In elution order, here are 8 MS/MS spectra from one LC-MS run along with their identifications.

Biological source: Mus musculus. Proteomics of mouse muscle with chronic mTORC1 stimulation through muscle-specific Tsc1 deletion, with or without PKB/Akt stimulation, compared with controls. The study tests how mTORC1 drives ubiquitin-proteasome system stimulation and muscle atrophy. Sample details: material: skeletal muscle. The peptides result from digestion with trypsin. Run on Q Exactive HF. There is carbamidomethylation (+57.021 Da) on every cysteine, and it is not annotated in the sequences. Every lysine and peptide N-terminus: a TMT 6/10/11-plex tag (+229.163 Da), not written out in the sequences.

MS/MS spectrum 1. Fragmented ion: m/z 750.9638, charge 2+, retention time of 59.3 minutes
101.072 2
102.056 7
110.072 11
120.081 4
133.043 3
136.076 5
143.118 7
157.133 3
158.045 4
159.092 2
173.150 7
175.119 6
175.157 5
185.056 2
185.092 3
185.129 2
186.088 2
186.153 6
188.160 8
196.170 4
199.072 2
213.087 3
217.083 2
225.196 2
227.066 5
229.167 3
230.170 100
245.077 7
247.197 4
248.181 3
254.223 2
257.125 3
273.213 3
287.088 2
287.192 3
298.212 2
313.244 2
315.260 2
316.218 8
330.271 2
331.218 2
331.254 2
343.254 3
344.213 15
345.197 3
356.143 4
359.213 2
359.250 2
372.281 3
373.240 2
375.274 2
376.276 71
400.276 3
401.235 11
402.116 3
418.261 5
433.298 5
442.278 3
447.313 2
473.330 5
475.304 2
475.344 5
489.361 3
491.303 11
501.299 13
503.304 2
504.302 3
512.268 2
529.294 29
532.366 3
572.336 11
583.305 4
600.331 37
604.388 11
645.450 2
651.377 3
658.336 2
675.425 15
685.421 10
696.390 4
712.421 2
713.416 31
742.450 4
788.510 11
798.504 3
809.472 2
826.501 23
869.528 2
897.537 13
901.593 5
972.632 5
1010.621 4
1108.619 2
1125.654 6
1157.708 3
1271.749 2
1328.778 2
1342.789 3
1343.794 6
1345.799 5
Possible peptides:
1. NGQALLALDK [almost certain, 99%]
Fragment ions:
mz,ion
101.072,immonium Q
157.133,internal-AL-28
185.129,internal-AL
186.088,internal-GQ
230.170,tag ion
257.125,internal-GQA
298.212,internal-ALL
316.218,a1
344.213,b1
359.250,y1-17
373.240,a2
376.276,y1
401.235,b2
491.303,y2
501.299,a3
512.268,b3-17
529.294,b3
572.336,a4
583.305,b4-17
600.331,b4
604.388,y3
675.425,y4
685.421,a5
696.390,b5-17
713.416,b5
742.450,precursor-17^2
788.510,y5
798.504,a6
809.472,b6-17
826.501,b6
897.537,b7
901.593,y6
972.632,y7
1010.621,b8
1108.619,b9-17
1125.654,b9
1157.708,y9

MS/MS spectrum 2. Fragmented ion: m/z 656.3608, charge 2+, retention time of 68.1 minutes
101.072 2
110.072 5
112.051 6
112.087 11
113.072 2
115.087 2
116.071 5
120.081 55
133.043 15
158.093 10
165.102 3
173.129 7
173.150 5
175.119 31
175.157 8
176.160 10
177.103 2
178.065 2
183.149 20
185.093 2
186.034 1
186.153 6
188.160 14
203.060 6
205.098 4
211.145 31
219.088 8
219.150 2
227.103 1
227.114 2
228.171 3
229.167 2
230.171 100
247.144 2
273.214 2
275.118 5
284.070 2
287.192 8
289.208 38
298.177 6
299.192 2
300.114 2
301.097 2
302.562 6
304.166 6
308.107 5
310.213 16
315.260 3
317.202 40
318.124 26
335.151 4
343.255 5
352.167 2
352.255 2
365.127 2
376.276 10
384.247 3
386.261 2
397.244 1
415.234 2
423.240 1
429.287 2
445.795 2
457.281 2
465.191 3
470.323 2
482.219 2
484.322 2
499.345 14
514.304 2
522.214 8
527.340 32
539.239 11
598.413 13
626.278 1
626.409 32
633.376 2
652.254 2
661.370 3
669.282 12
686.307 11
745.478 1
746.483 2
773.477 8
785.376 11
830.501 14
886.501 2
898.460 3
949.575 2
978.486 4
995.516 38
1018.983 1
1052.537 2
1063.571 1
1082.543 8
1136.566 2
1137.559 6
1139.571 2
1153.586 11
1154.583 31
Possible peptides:
1. SPLVFGFCR [almost certain, 99%]
Fragment ions:
mz,ion
112.087,immonium R-17
120.081,immonium F
133.043,immonium C(cam)
158.093,y1-17
175.119,y1
177.103,internal-FG-28
183.149,internal-PL-28
205.098,internal-FG
211.145,internal-PL
219.150,internal-VF-28
230.171,tag ion
247.144,internal-VF
289.208,a1
304.166,internal-VFG
308.107,internal-FC
310.213,internal-PLV
317.202,b1
318.124,y2-17
335.151,y2
352.167,internal-FGF
365.127,internal-GFC
386.261,a2
457.281,internal-PLVF
465.191,y3-17
482.219,y3
499.345,a3
514.304,internal-PLVFG
522.214,y4-17
527.340,b3
539.239,y4
598.413,a4
626.409,b4
661.370,internal-PLVFGF
669.282,y5-17
686.307,y5
745.478,a5
773.477,b5
785.376,y6
830.501,b6
898.460,y7
978.486,y8-17
995.516,y8

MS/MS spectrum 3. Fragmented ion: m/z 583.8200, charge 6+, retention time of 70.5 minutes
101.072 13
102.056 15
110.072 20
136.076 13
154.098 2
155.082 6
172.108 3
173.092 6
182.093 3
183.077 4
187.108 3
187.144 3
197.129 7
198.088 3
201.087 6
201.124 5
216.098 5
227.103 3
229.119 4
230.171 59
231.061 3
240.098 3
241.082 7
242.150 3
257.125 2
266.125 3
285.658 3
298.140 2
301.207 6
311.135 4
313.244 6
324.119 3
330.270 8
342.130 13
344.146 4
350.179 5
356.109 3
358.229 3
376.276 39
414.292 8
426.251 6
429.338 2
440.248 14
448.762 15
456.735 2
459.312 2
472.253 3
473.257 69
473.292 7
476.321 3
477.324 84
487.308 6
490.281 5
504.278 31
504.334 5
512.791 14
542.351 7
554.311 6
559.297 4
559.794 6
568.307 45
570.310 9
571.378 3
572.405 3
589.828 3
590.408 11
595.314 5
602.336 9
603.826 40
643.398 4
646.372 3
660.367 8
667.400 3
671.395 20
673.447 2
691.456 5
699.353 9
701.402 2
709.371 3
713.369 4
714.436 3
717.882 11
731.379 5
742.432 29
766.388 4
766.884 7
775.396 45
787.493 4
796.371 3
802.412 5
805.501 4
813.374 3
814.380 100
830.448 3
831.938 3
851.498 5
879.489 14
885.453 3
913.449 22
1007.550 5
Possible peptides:
1. ALQEAHQQTLDDLQAEEDKVNSLSK [highly likely, 90%]
Fragment ions:
mz,ion
101.072,immonium Q
102.056,immonium E
110.072,immonium H
230.171,tag ion
301.207,b1
344.146,internal-LDD
376.276,y1
414.292,b2
440.248,b6^2
504.278,b7^2
542.351,b3
559.297,b8-18^2
559.794,b8-17^2
568.307,b8^2
571.378,internal-KVN
602.336,internal-EDK
643.398,a4
671.395,b4
701.402,internal-EDKV
714.436,a5
731.379,internal-EEDK
742.432,b5
851.498,a6
879.489,b6
1007.550,b7

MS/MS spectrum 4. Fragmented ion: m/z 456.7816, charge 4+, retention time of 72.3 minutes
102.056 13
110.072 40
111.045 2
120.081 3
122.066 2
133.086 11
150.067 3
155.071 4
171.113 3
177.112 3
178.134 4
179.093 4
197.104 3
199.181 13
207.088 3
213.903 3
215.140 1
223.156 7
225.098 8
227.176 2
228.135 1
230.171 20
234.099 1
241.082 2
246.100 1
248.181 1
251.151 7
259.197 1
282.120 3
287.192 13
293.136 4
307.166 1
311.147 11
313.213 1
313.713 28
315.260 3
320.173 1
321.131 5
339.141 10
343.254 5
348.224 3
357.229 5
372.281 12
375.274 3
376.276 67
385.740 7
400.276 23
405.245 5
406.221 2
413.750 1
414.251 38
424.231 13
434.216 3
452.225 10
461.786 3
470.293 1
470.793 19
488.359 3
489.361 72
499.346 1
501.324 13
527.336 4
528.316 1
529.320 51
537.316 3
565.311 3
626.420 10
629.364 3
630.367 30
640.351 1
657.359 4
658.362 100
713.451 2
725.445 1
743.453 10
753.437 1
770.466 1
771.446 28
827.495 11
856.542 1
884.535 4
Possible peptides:
1. GLEELLIGGSHLK [almost certain, 99%]
Fragment ions:
mz,ion
102.056,immonium E
110.072,immonium H
171.113,internal-IG
197.104,internal-SH-28
199.181,internal-LL-28
207.088,internal-SH-18
223.156,internal-HL-28
225.098,internal-SH
227.176,internal-LL
228.135,internal-IGG
230.171,tag ion
251.151,internal-HL
259.197,a1
282.120,internal-GSH
287.192,b1
313.713,y3^2
339.141,internal-GGSH
348.224,y4-18^2
357.229,y4^2
372.281,a2
376.276,y1
385.740,y5^2
400.276,b2
405.245,y6-18^2
414.251,y6^2
461.786,y7-18^2
470.793,y7^2
489.361,y2
501.324,a3
527.336,y8^2
529.320,b3
626.420,y3
630.367,a4
640.351,b4-18
658.362,b4
713.451,y4
743.453,a5
753.437,b5-18
770.466,y5
771.446,b5
827.495,y6
884.535,b6

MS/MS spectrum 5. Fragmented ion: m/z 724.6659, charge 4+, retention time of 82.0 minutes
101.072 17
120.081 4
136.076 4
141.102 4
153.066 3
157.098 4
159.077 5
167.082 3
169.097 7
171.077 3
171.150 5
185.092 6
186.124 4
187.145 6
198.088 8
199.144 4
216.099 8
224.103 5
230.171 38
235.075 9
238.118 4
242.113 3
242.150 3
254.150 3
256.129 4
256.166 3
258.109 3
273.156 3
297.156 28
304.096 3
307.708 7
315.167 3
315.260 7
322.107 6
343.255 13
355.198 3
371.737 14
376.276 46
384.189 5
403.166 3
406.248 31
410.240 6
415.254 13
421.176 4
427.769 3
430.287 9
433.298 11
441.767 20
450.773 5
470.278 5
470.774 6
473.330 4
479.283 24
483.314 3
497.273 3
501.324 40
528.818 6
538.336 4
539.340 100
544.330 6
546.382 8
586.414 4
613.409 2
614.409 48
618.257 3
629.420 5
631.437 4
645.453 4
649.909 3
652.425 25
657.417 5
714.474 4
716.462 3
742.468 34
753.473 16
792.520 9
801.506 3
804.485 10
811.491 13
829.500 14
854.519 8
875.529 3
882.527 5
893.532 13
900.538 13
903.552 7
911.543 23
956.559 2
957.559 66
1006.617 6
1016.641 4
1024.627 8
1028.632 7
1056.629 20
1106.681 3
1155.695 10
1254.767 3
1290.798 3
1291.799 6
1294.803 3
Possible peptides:
1. ISALQSAGVVVSM[Oxidation]SPAQLGTTIYK [almost certain, 99%]
Fragment ions:
mz,ion
101.072,immonium Q
136.076,immonium Y
141.102,internal-PA-28
157.098,internal-GV
159.077,internal-SA
167.082,internal-SP-18
169.097,internal-PA
171.150,internal-VV-28
185.092,internal-SP
198.088,internal-QS-18
199.144,internal-VV
216.099,internal-QS
230.171,tag ion
235.075,internal-SM[Oxidation]
238.118,internal-SPA-18
242.150,internal-LQ
256.129,internal-SPA
256.166,internal-GVV
297.156,internal-PAQ
304.096,internal-SM[Oxidation]S-18
315.167,internal-SAGV
315.260,a1
322.107,internal-SM[Oxidation]S
343.255,b1
376.276,y1
384.189,internal-SPAQ
403.166,internal-M[Oxidation]SPA
410.240,internal-PAQL
421.176,internal-VSM[Oxidation]S
430.287,b2
473.330,a3
483.314,b3-18
501.324,b3
539.340,y2
586.414,a4
614.409,b4
652.425,y3
714.474,a5
742.468,b5
753.473,y4
801.506,a6
811.491,b6-18
829.500,b6
854.519,y5
882.527,b7-18
893.532,y6-18
900.538,b7
911.543,y6
957.559,b8
1006.617,y7-18
1024.627,y7
1028.632,a9
1056.629,b9
1155.695,b10
1254.767,b11
Further peaks fit a co-eluting peptide: LSNIFVIGK, charge 2, m/z 724.97; its peaks: y2 433.298, b3 544.330, y3 546.382, y4 645.453, b4 657.417, y5 792.520, b5 804.485, b6 903.552, b7 1016.641, y8 1106.681

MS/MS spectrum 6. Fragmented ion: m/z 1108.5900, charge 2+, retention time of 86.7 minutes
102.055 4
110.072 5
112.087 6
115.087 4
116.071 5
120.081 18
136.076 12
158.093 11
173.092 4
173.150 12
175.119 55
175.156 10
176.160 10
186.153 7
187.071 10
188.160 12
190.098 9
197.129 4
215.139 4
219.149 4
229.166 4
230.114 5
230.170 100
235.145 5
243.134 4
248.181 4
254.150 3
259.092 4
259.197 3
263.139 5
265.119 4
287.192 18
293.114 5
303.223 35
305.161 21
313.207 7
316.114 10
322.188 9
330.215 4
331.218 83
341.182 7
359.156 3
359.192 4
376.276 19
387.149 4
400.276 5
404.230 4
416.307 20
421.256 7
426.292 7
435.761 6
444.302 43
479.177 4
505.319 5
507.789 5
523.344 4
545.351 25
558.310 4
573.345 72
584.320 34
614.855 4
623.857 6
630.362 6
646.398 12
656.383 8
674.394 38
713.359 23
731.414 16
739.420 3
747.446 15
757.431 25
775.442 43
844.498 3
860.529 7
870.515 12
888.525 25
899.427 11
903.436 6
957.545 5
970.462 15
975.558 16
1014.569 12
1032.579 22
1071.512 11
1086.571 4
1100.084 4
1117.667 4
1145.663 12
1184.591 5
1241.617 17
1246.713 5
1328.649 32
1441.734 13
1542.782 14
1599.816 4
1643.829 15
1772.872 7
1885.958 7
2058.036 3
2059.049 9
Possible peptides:
1. TLETTISGLTAGEEYVFR [almost certain, 99%]
Fragment ions:
mz,ion
102.055,immonium E
112.087,immonium R-17
120.081,immonium F
136.076,immonium Y
158.093,y1-17
173.092,internal-TA
175.119,y1
187.071,internal-GE
197.129,internal-TI-18
215.139,internal-TI
230.114,internal-TAG
230.170,tag ion
235.145,internal-YV-28
243.134,internal-LE
259.092,internal-EE
263.139,internal-YV
265.119,internal-EY-28
293.114,internal-EY
303.223,a1
305.161,y2-17
316.114,internal-GEE
322.188,y2
331.218,b1
359.156,internal-TAGE
359.192,internal-TISG
387.149,internal-AGEE
404.230,y3-17
416.307,a2
421.256,y3
426.292,b2-18
444.302,b2
479.177,internal-GEEY
545.351,a3
573.345,b3
584.320,y4
646.398,a4
656.383,b4-18
674.394,b4
713.359,y5
747.446,a5
757.431,b5-18
775.442,b5
860.529,a6
870.515,b6-18
888.525,b6
899.427,y7
957.545,b7-18
970.462,y8
975.558,b7
1014.569,b8-18
1032.579,b8
1071.512,y9
1100.084,precursor-17^2
1117.667,a9
1145.663,b9
1184.591,y10
1241.617,y11
1246.713,b10
1328.649,y12
1441.734,y13
1542.782,y14
1643.829,y15
1772.872,y16
1885.958,y17

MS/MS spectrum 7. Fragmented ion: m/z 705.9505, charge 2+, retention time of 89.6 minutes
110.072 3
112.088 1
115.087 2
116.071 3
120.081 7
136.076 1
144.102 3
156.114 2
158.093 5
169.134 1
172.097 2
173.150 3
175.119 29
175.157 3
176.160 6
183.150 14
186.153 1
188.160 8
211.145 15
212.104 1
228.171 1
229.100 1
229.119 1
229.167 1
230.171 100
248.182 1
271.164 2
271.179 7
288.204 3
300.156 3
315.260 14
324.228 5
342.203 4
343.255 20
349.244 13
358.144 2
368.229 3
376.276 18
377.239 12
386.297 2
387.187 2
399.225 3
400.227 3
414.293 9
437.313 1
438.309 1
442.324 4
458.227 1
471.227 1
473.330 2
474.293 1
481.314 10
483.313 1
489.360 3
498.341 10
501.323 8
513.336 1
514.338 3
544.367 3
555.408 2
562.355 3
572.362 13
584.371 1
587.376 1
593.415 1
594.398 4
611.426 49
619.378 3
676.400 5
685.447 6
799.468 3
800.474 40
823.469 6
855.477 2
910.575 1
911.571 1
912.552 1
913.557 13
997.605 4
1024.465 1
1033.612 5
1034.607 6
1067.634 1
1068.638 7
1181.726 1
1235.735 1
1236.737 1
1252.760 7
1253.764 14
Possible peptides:
1. LASALDLPLLR [almost certain, 99%]
Fragment ions:
mz,ion
112.088,immonium R-17
158.093,y1-17
175.119,y1
183.150,internal-LP-28
211.145,internal-LP
229.119,internal-LD
230.171,tag ion
271.179,y2-17
288.204,y2
300.156,internal-ALD
315.260,a1
324.228,internal-LPL
342.203,internal-LDL
343.255,b1
386.297,a2
387.187,internal-SALD
414.293,b2
437.313,internal-LPLL
473.330,a3
481.314,y4-17
483.313,b3-18
498.341,y4
501.323,b3
544.367,a4
572.362,b4
594.398,y5-17
611.426,y5
685.447,b5
800.474,b6
910.575,y8
911.571,y8 isotope
913.557,b7
997.605,y9
1068.638,y10
Further peaks fit a co-eluting peptide: FPLFGGWK, charge 2, m/z 705.42; its peaks: y1 376.276, b2 474.293, y2 562.355, b3 587.376, y3 619.378, y4 676.400, y5 823.469, y7 1033.612

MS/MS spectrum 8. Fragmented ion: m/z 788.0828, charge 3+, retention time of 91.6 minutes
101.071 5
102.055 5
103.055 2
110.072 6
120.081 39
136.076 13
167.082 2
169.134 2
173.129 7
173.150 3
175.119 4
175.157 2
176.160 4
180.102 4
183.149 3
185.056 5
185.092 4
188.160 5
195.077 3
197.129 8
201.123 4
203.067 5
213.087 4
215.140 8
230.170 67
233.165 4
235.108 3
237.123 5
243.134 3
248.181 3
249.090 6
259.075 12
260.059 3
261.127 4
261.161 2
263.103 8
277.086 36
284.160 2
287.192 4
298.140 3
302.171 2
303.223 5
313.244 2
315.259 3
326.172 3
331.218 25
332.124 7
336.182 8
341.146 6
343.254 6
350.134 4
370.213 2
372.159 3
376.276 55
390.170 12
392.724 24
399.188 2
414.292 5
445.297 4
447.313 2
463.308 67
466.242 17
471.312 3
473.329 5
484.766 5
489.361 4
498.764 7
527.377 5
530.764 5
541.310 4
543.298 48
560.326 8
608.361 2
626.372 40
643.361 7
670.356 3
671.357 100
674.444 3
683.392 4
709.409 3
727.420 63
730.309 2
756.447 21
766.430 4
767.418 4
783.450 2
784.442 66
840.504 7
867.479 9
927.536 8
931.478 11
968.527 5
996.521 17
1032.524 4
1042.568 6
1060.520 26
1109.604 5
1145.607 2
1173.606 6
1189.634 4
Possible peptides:
1. TPDQIM[Oxidation]ELFDSITYSK [almost certain, 99%]
Fragment ions:
mz,ion
101.071,immonium Q
102.055,immonium E
120.081,immonium F
136.076,immonium Y
173.129,internal-SI-28
185.056,internal-DS-18
185.092,internal-PD-28
197.129,internal-IT-18
201.123,internal-SI
203.067,internal-DS
213.087,internal-PD
215.140,internal-IT
230.170,tag ion
233.165,internal-LF-28
235.108,internal-FD-28
243.134,internal-EL
249.090,internal-M[Oxidation]E-28
259.075,internal-M[Oxidation]E-18
261.127,internal-IM[Oxidation]
261.161,internal-LF
263.103,internal-FD
277.086,internal-M[Oxidation]E
284.160,internal-SIT-18
302.171,internal-SIT
303.223,a1
331.218,b1
332.124,internal-FDS-18
341.146,internal-PDQ
350.134,internal-FDS
372.159,internal-IM[Oxidation]E-18
376.276,y1
390.170,internal-IM[Oxidation]E
445.297,y2-18
463.308,y2
543.298,b3
608.361,y3-18
626.372,y3
643.361,a4
671.357,b4
709.409,y4-18
727.420,y4
730.309,internal-PDQIM[Oxidation]E
756.447,a5
766.430,b5-18
767.418,b5-17
784.442,b5
840.504,y5
867.479,b6-64
927.536,y6
931.478,b6
996.521,b7-64
1032.524,a7
1042.568,y7
1060.520,b7
1109.604,b8-64
1145.607,a8
1173.606,b8
1189.634,y8